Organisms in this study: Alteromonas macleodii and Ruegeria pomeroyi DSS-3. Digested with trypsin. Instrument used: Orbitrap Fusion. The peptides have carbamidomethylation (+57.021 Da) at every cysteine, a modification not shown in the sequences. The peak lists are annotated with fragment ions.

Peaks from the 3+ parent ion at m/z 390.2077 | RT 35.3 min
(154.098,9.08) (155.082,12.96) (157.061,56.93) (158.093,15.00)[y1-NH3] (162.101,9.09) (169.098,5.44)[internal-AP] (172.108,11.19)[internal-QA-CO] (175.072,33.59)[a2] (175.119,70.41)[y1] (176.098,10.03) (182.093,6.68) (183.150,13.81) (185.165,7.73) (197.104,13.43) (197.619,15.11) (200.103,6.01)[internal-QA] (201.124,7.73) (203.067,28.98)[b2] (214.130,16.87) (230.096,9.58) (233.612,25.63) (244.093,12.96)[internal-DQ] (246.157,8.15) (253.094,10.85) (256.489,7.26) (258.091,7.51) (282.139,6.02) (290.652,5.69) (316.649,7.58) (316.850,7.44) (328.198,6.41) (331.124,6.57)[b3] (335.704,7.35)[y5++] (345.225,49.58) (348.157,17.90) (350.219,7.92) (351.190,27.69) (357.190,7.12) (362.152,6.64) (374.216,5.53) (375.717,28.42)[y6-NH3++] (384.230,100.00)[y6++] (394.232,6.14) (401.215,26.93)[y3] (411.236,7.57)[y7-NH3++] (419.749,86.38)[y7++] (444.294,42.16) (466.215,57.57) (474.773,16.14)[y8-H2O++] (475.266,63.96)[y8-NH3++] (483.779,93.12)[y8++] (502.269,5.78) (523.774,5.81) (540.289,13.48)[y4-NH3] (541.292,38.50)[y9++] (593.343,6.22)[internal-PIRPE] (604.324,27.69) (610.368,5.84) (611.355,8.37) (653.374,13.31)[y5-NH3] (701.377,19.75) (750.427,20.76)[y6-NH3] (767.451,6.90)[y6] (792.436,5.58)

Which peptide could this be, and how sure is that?
SDQAPIRPER
Conf.: very strong, 99%